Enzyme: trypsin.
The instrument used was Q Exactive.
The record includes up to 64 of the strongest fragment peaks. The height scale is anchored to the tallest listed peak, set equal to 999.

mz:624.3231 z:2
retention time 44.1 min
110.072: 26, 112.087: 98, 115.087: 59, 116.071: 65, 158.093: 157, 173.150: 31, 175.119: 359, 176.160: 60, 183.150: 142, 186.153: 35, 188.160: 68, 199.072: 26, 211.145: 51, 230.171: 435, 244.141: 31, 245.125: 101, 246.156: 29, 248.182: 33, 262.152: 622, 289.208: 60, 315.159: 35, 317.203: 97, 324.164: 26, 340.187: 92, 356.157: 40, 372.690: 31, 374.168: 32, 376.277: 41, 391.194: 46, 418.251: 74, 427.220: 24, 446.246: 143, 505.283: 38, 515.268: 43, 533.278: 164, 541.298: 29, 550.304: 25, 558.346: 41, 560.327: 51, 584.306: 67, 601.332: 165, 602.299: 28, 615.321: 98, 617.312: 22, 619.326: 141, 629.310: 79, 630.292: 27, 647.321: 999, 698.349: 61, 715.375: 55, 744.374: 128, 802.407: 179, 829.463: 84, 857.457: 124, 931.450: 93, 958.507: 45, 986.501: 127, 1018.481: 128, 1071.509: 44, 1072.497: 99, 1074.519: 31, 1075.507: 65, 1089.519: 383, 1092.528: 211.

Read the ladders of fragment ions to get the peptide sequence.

Charge 2+ and m/z 624.3231 put the neutral mass of the precursor at 1246.632 Da.

y ions, from the C-terminus, starting at water plus a proton (19.018):
y1 175.119: +156.101 = R
y2 262.152: +87.033 = S
y3 391.194: +129.042 = E
y5 601.332: +210.138 = a gap that could be L/I + P
y6 715.375: +114.043 = N
y7 802.407: +87.032 = S
y8 931.450: +129.043 = E
MH+ - last y ion: 316.19 = S with the terminal +229.16

Series: b; read from: N-terminus; start: a proton (1.007):
b1 317.203: +316.196 = S with the terminal +229.16
b2 446.246: +129.043 = E
b3 533.278: +87.032 = S
b4 647.321: +114.043 = N
b5 744.374: +97.053 = P
b6 857.457: +113.083 = L/I
b7 986.501: +129.044 = E
From the end of the b ladder to the whole peptide (MH+, less water): 243.13 = a gap that could be R + S

The matched sequence, [TMT6plex]-SESNPIESR, has a theoretical mass of 1246.636 Da. The masses do not tell L from I, so that choice is not read from the ladders.

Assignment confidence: 0.99
Labelled peaks: 112.087 R-NH3 immonium | 158.093 y1-NH3 | 175.119 y1 | 183.150 internal PI-CO | 211.145 internal PI | 230.171 whole tag | 244.141 y2-H2O | 245.125 y2-NH3 | 262.152 y2 | 289.208 a1 | 317.203 b1 | 340.187 internal PIE | 374.168 y3-NH3 | 391.194 y3 | 418.251 a2 | 427.220 internal PIES | 446.246 b2 | 505.283 a3 | 515.268 b3-H2O | 533.278 b3 | 584.306 y5-NH3 | 601.332 y5 | 615.321 precursor-H2O++ | 619.326 a4 | 629.310 b4-H2O | 630.292 b4-NH3 | 647.321 b4 | 698.349 y6-NH3 | 715.375 y6 | 744.374 b5 | 802.407 y7 | 829.463 a6 | 857.457 b6 | 931.450 y8 | 958.507 a7 | 986.501 b7